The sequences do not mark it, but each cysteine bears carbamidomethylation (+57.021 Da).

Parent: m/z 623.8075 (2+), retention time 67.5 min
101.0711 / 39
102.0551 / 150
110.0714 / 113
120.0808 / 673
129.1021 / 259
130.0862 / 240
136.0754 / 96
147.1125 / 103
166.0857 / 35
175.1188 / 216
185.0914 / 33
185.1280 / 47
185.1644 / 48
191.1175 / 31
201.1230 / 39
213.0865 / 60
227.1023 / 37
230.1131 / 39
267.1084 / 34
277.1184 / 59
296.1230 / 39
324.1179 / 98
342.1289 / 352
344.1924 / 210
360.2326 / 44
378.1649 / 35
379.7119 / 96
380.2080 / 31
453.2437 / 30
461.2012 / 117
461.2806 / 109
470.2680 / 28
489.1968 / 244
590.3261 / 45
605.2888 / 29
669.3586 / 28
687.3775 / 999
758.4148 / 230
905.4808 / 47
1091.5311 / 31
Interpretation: [Gln->pyro-Glu]-QTEFAPETGKR
Match probability: 0.99
PTMs: cyclisation to pyroglutamate on the N-terminus
Chemical formula: C54H83N15O19
Intensity explained: 76%
Protein: ARL14 effector protein (ARL14EP, Q8N8R7)
Protein positions: 160-170
Species: Homo sapiens
Neutral mass: 1245.600 Da
Fragment ions:
101.0711 / 39 <immonium Q>
102.0551 / 150 <immonium E>
110.0714 / 113 <unknown>
120.0808 / 673 <immonium F>
129.1021 / 259 <unknown>
130.0862 / 240 <unknown>
136.0754 / 96 <unknown>
147.1125 / 103 <unknown>
166.0857 / 35 <unknown>
175.1188 / 216 <y1+>
185.0914 / 33 <a2+>
185.1280 / 47 <unknown>
185.1644 / 48 <unknown>
191.1175 / 31 <unknown>
201.1230 / 39 <unknown>
213.0865 / 60 <b2+>
227.1023 / 37 <PE internal>
230.1131 / 39 <unknown>
267.1084 / 34 <unknown>
277.1184 / 59 <EF internal>
296.1230 / 39 <unknown>
324.1179 / 98 <b3-H2O+>
342.1289 / 352 <b3+>
344.1924 / 210 <y6++>
360.2326 / 44 <y3+>
378.1649 / 35 <TEF internal>
379.7119 / 96 <y7++>
380.2080 / 31 <unknown>
453.2437 / 30 <y8++>
461.2012 / 117 <a4+>
461.2806 / 109 <y4+>
470.2680 / 28 <unknown>
489.1968 / 244 <b4+>
590.3261 / 45 <y5+>
605.2888 / 29 <unknown>
669.3586 / 28 <unknown>
687.3775 / 999 <y6+>
758.4148 / 230 <y7+>
905.4808 / 47 <y8+>
1091.5311 / 31 <unknown>

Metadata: Source organism: Homo sapiens. Experimental condition: strain: primary erythroid progenitor (CFU-E) cells; material: whole cell lysate; clinical group: healthy donor; treatment: unstimulated, growth factor deprived; method: label-free LC-MS/MS, Q Exactive. Protease: trypsin. Precursors were fragmented using HCD.